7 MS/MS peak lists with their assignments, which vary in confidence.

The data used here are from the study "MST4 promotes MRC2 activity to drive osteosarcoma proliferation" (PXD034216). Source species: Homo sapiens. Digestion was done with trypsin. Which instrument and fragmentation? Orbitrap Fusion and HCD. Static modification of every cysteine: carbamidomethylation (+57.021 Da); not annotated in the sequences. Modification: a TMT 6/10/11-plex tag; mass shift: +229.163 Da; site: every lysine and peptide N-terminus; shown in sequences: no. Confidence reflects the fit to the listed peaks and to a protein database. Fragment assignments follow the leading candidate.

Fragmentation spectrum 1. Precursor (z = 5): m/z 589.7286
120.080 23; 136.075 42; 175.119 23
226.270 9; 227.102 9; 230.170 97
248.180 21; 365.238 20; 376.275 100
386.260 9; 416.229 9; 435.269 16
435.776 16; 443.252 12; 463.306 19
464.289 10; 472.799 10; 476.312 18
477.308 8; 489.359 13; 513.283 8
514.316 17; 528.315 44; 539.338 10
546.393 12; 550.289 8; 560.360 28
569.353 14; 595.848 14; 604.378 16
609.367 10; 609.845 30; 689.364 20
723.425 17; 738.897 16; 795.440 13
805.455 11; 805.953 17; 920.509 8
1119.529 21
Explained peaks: 230.17 = tag ion | 528.32 = b6(2+) | 136.08 = imm(Y) | 609.85 = b7(2+) | 175.12 = y1 | 120.08 = imm(F) | 1119.53 = y9 | 738.90 = y10(2+) | 435.78 = b4(2+) | 435.27 = y3 | 795.44 = y11(2+) | 464.29 = b5(2+) | 609.37 = b10(3+)
Top hit: AKPDGQYHLKPEEVDDFIR [secure]
Calculated mass: 2943.6063 Da | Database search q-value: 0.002

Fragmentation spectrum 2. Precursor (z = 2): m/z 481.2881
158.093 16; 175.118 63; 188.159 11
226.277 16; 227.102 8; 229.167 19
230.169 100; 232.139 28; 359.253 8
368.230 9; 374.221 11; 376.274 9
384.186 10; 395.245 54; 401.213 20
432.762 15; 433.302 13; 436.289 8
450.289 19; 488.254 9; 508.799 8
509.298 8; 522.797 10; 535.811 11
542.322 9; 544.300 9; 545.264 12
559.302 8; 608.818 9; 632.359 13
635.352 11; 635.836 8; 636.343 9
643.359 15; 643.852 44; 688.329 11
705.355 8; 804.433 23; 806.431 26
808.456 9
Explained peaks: no ion series assigned
Top hit: unknown

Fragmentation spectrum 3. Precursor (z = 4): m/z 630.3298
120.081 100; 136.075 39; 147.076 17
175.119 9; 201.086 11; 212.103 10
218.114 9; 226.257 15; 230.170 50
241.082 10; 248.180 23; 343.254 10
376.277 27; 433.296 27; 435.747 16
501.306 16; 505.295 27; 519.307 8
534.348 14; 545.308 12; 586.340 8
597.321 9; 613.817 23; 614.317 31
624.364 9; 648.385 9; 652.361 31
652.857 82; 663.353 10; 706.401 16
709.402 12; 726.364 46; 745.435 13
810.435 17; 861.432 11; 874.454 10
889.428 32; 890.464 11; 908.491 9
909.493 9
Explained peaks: no ion series assigned
Top hit: no reliable match

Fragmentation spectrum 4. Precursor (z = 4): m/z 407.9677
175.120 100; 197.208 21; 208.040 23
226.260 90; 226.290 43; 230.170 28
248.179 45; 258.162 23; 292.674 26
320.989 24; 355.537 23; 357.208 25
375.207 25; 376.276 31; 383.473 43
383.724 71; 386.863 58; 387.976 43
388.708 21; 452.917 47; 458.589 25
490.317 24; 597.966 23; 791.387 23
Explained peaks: no ion series assigned
Top hit: unidentified

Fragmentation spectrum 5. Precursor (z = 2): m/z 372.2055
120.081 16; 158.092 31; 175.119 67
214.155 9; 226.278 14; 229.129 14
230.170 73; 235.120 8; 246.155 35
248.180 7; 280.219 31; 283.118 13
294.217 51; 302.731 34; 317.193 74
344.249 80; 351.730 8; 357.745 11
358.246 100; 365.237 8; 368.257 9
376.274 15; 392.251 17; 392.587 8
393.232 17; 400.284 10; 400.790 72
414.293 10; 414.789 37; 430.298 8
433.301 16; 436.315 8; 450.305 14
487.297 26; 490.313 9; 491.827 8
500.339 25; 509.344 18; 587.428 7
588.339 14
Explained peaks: no ion series assigned
Top hit: unidentified

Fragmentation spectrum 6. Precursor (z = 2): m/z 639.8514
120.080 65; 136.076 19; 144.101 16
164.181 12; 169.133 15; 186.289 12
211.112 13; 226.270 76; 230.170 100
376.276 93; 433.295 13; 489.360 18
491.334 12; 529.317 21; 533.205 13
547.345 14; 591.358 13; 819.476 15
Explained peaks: no ion series assigned
Top hit: unknown

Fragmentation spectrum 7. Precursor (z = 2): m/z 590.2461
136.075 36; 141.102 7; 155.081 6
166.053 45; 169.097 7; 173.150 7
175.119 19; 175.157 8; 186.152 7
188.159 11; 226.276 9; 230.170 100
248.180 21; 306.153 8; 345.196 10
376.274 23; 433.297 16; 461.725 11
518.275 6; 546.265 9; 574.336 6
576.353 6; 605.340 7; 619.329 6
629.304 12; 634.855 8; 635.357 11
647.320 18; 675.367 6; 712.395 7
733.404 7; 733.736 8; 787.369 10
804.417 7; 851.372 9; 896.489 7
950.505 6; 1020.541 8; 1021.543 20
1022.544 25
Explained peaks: no ion series assigned
Top hit: no confident match